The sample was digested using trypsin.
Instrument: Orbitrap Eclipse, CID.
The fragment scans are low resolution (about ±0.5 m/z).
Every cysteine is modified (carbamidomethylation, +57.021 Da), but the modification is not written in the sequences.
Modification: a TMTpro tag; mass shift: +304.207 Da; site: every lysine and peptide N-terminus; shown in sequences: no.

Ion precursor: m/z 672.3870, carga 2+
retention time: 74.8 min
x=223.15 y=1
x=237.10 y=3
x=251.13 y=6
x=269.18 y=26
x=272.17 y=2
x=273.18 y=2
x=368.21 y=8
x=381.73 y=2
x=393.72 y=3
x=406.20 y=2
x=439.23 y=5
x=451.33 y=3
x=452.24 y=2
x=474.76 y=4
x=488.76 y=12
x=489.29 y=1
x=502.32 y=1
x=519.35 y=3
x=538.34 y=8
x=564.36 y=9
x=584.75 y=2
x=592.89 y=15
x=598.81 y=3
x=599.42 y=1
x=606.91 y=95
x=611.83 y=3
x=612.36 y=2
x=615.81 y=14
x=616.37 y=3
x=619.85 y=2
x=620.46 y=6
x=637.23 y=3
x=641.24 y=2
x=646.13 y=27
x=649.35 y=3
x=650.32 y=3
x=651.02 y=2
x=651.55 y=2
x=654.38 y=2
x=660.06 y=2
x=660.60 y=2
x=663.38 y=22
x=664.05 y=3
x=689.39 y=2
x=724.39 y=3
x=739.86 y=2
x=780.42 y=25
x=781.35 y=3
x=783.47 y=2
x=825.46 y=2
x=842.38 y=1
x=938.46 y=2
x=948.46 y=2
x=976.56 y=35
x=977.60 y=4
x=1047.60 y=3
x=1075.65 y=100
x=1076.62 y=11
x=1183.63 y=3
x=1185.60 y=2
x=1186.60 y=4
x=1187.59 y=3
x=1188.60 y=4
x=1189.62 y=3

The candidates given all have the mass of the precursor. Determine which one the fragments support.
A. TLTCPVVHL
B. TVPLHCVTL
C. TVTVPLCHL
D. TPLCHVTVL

Answer: A, TLTCPVVHL.

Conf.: near certain
Labelled peaks:
ion	m/z
y2	269.18
y3	368.21
y5	564.36
y6	724.39
b1	406.20
b2	519.35
b3	620.46
b4	780.42
b6	976.56
b7	1075.65
b8 2+	606.91
y2-H2O	251.13
a7	1047.60
precursor-H2O 2+	663.38
b4 M+1	781.35
b6 M+1	977.60
b7 M+1	1076.62